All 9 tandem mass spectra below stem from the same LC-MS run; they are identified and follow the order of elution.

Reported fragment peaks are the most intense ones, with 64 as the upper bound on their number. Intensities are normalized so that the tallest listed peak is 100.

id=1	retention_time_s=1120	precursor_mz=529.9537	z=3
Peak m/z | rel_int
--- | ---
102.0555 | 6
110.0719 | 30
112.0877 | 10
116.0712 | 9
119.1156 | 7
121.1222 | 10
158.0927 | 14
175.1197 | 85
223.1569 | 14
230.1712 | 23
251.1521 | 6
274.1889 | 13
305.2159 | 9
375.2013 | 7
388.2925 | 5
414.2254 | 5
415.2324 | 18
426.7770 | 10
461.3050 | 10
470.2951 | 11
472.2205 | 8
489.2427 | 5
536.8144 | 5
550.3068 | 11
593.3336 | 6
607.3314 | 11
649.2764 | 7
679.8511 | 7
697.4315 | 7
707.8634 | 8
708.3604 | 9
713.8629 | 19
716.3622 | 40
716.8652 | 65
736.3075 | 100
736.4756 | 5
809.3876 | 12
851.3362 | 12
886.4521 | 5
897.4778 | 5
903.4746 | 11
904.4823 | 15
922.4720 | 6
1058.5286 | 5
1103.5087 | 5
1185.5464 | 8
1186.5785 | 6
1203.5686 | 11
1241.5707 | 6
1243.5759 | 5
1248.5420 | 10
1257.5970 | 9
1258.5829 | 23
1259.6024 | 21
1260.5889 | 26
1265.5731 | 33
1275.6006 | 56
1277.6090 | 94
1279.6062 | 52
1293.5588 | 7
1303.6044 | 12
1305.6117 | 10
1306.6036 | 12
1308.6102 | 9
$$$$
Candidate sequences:
#1 [TMTpro]-K[TMTpro]DSC[Carbamidomethyl]NAER (confidence 99%)
Marked peaks: 736.31 [y6]; 175.12 [y1]; 158.09 [y1-NH3]; 851.34 [y7]; 607.33 [b5^2+]; 550.31 [b4^2+]; 470.30 [b3^2+]; 426.78 [b2^2+]; 112.09 [imm(R-NH3)]; 305.22 [cleaved tag]; 472.22 [y4-NH3]; 375.20 [y3]; 649.28 [y5]; 102.06 [imm(E)]; 489.24 [y4]

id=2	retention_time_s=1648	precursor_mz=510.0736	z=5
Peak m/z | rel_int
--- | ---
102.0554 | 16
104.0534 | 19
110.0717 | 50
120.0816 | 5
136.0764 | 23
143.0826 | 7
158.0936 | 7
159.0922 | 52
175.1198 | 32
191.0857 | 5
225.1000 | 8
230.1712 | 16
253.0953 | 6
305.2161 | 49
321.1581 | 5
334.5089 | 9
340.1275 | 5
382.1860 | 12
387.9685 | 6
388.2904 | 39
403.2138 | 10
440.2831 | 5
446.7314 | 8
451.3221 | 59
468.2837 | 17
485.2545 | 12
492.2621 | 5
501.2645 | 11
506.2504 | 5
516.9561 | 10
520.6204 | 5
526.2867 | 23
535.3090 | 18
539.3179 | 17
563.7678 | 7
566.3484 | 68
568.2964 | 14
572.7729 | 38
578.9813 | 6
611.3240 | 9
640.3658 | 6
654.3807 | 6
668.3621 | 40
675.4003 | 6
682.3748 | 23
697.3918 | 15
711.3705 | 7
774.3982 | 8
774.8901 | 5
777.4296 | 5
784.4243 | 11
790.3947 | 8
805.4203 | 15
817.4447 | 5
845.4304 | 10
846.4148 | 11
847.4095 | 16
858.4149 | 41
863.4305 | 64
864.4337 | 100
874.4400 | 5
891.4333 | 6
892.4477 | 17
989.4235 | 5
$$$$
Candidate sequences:
#1 [TMTpro]-YAEHSHDK[TMTpro]WSMDK[TMTpro] (confidence 99%)
Marked peaks: 566.35 [y2]; 451.32 [y1]; 159.09 [imm(W)]; 110.07 [imm(H)]; 305.22 [cleaved tag]; 668.36 [b3]; 572.77 [b7^2+]; 136.08 [imm(Y)]; 526.29 [b8^3+]; 104.05 [imm(M)]; 892.45 [b5]; 468.28 [b1]; 539.32 [b2]; 102.06 [imm(E)]; 697.39 [y3]; 805.42 [b4]; 382.19 [b7^3+]; 784.42 [y4]; 403.21 [b4^2+]; 446.73 [b5^2+]; 225.10 [int(HS)]; 563.77 [b7-H2O^2+]; 253.10 [int(HD)]; 640.37 [a3]; 777.43 [a4]; 440.28 [a1]; 874.44 [b5-H2O]; 506.25 [b6-H2O^2+]; 340.13 [int(SHD)]

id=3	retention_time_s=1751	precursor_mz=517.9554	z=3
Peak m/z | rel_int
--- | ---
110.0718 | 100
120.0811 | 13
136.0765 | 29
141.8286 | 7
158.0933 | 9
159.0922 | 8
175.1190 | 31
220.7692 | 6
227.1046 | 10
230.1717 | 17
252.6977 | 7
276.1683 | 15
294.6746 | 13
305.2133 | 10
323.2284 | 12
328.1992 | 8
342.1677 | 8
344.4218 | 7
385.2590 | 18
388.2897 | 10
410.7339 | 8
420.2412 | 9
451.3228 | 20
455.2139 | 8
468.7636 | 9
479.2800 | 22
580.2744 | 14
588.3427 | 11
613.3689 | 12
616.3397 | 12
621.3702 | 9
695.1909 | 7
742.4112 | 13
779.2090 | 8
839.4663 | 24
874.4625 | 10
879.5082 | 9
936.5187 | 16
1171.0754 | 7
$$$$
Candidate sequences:
#1 [TMTpro]-SSHPPELDLPR (confidence 99%)
Marked peaks: 110.07 [imm(H)]; 175.12 [y1]; 839.47 [y7]; 479.28 [b2]; 385.26 [y3]; 936.52 [y8]; 742.41 [y6]; 613.37 [y5]; 616.34 [b3]; 588.34 [a3]; 305.21 [cleaved tag]; 227.10 [int(PE)]; 158.09 [y1-NH3]; 468.76 [y8^2+]; 455.21 [int(PELD)]

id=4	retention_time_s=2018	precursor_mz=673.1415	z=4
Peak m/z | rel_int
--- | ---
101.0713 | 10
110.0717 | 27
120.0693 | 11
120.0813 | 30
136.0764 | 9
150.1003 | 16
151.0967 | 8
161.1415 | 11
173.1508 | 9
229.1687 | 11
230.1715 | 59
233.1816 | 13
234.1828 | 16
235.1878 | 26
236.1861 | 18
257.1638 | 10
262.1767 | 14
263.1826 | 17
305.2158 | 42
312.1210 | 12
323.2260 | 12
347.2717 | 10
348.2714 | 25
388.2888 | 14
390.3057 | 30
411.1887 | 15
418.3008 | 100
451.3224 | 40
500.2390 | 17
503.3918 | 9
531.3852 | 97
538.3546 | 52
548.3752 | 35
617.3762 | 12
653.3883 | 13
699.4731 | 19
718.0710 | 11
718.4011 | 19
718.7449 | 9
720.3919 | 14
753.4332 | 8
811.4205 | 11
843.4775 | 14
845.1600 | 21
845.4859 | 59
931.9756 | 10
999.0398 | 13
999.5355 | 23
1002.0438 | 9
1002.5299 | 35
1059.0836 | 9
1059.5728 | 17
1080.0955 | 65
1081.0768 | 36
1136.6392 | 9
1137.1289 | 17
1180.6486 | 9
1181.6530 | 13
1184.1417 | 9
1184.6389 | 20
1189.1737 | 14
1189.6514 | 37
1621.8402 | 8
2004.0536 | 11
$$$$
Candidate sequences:
#1 [TMTpro]-IIPATQEEDRFK[TMTpro]DSK[TMTpro] (confidence 90%)
Marked peaks: 418.30 [b1]; 531.39 [b2]; 1080.10 [y13^2+]; 538.35 [y2]; 305.22 [cleaved tag]; 451.32 [y1]; 120.08 [imm(F)]; 390.31 [a1]; 699.47 [b4]; 718.40 [b13^3+ isotope]; 720.39 [y13^3+]; 653.39 [y3]; 718.07 [b13^3+]; 101.07 [imm(Q)]; 1136.64 [y14^2+]; 503.39 [a2]

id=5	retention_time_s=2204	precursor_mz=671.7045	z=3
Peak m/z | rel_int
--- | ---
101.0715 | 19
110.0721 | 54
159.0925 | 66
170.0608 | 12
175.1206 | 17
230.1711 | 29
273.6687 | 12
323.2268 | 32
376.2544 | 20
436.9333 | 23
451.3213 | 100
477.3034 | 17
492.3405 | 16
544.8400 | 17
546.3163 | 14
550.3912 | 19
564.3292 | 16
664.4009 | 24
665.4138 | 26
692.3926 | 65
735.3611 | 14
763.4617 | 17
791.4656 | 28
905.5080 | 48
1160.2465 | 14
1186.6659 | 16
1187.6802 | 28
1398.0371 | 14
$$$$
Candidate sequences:
#1 [TMTpro]-ATSQVNWEQDVK[TMTpro] (confidence 99%)
Marked peaks: 451.32 [y1]; 159.09 [imm(W)]; 692.39 [b4]; 905.51 [b6]; 791.47 [b5]; 665.41 [y3]; 664.40 [a4]; 376.25 [b1]; 550.39 [y2]; 101.07 [imm(Q)]; 477.30 [b2]; 564.33 [b3]; 546.32 [b3-H2O]

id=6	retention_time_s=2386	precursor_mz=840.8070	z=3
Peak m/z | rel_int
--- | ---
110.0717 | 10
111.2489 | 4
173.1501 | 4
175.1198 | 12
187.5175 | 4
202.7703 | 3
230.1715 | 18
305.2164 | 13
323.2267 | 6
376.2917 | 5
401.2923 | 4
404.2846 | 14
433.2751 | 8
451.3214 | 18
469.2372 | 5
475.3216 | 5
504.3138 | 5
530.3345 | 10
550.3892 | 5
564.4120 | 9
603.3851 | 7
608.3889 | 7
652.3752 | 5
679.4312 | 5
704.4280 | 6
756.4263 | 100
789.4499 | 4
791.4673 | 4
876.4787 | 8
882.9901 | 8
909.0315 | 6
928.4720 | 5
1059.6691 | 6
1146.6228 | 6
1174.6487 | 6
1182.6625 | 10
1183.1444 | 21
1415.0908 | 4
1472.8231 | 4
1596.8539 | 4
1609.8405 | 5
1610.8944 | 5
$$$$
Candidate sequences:
#1 [TMTpro]-VAQEGLEEK[TMTpro]GDPEELLR (confidence 90%)
Marked peaks: 756.43 [y6]; 404.28 [b1]; 305.22 [cleaved tag]; 175.12 [y1]; 530.33 [y4]; 882.99 [b11^2+]; 603.39 [b3]; 475.32 [b2]; 376.29 [a1]; 928.47 [y8]; 401.29 [y3]; 789.45 [b5]; 1472.82 [y10-NH3]

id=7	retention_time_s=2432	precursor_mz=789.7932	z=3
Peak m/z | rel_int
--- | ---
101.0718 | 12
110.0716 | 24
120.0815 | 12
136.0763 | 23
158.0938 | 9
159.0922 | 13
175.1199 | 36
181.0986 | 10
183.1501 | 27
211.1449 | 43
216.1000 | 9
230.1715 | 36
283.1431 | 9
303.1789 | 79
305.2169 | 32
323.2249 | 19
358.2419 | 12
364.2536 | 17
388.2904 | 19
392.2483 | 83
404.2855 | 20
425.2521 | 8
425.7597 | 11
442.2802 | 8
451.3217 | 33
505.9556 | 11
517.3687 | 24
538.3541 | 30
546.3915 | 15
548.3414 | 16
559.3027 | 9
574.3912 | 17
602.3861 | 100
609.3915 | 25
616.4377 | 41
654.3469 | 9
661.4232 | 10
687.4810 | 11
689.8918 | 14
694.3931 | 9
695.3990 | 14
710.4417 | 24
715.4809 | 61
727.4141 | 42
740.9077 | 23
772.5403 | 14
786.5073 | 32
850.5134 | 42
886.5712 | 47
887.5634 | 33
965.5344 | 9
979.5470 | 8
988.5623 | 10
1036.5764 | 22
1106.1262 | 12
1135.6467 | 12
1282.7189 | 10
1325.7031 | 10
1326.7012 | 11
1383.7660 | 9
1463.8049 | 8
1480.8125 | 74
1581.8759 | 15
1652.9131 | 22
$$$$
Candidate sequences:
#1 [TMTpro]-SPLIATPTFVADK[TMTpro]DGAR (confidence 99%)
Marked peaks: 602.39 [b3]; 392.25 [b1]; 303.18 [y3]; 1480.81 [y11]; 715.48 [b4]; 211.14 [int(PL)]; 850.51 [y5]; 175.12 [y1]; 887.56 [b6]; 786.51 [b5]; 305.22 [cleaved tag]; 183.15 [int(PL-CO)]; 740.91 [y11^2+]; 1036.58 [y7]; 1652.91 [y13]; 574.39 [a3]; 364.25 [a1]; 548.34 [int(DK[TMTpro])]; 1581.88 [y12]; 120.08 [imm(F)]; 1135.65 [y8]; 687.48 [a4]; 425.76 [y5^2+]; 1282.72 [y9]; 988.56 [y16^2+]; 158.09 [y1-NH3]; 1383.77 [y10]; 965.53 [y6]; 979.55 [y16-H2O^2+]; 1463.80 [y11-NH3]

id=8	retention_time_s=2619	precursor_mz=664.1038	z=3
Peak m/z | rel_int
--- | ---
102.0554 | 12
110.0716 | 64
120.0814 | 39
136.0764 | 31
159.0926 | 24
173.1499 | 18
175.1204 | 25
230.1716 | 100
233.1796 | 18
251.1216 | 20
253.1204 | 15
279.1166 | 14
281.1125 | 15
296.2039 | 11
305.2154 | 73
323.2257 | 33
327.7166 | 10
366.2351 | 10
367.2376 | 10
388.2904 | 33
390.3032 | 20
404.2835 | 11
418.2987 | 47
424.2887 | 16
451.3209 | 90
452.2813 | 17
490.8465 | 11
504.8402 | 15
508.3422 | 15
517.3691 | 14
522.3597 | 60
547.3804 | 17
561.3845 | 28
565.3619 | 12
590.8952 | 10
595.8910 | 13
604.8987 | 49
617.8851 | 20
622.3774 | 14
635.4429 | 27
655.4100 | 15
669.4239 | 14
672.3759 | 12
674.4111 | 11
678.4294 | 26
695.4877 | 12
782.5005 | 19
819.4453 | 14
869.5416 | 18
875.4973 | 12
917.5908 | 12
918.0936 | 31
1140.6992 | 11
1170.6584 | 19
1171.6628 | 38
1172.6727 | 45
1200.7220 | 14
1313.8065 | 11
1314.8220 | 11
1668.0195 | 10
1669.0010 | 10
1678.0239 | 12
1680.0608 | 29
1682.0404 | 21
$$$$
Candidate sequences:
#1 [TMTpro]-LK[TMTpro]GTLSFIAK[TMTpro] (confidence 99%)
Marked peaks: 451.32 [y1]; 305.22 [cleaved tag]; 522.36 [y2]; 604.90 [b6^2+]; 418.30 [b1]; 120.08 [imm(F)]; 561.38 [b5^2+]; 635.44 [y3]; 678.43 [b7^2+]; 390.30 [a1]; 782.50 [y4]; 869.54 [y5]; 504.84 [b4^2+]; 669.42 [b7-H2O^2+]; 595.89 [b6-H2O^2+]; 1140.70 [y8]

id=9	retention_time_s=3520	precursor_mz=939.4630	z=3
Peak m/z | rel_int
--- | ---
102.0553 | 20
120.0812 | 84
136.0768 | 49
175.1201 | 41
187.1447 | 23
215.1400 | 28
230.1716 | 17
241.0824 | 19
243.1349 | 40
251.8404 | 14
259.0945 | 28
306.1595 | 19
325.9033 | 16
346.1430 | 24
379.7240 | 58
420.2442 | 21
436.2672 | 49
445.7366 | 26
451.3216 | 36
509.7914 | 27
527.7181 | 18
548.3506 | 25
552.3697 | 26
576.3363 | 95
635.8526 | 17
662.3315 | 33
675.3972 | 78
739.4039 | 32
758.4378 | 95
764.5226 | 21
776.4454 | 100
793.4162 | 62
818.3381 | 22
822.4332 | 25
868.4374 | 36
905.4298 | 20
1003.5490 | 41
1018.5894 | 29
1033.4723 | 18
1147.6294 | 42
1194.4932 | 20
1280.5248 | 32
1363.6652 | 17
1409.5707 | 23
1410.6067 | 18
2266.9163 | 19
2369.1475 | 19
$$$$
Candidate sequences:
#1 [TMTpro]-DGVVTIEEFIESC[Carbamidomethyl]QQDENIMR (confidence 90%)
Marked peaks: 776.45 [b5]; 758.44 [b5-H2O]; 576.34 [b3]; 120.08 [imm(F)]; 675.40 [b4]; 1147.63 [b8]; 175.12 [y1]; 243.13 [int(IE)]; 662.33 [y5]; 1280.52 [y10]; 1018.59 [b7]; 215.14 [int(TI)]; 259.09 [int(EE)]; 1409.57 [y11]; 187.14 [int(TI-CO)]; 420.24 [b1]; 102.06 [imm(E)]; 905.43 [y7]; 241.08 [int(EE-H2O)]; 306.16 [y2]; 1033.47 [y8]

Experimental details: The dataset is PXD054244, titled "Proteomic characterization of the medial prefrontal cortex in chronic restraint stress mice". Sample: Mus musculus. The sample: material: medial prefrontal cortex. The digesting enzyme was trypsin. The data come from Orbitrap Fusion Lumos.